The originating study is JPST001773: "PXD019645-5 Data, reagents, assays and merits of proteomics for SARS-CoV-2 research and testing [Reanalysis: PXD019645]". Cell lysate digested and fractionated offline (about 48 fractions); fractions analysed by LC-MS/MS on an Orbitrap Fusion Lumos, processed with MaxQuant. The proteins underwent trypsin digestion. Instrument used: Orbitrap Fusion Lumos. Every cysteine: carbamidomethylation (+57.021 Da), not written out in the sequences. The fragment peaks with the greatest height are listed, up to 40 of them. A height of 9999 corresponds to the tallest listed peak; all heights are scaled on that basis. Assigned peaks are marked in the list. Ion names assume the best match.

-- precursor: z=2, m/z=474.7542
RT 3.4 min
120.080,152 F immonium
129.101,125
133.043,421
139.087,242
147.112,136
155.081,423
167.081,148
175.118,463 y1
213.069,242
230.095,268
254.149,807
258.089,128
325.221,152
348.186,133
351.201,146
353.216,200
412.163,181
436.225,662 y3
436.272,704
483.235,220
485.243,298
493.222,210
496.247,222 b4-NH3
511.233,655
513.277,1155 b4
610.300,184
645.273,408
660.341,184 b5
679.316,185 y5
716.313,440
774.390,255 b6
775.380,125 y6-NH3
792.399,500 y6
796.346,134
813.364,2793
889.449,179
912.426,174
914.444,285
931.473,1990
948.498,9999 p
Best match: RLQDFNR, probability 90%
Formula: C40H65N15O12
Explained intensity: 53%
Bond coverage: 5 of 6
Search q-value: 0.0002
Observed mass: 947.494 Da
Order taken from the database: Q3-D4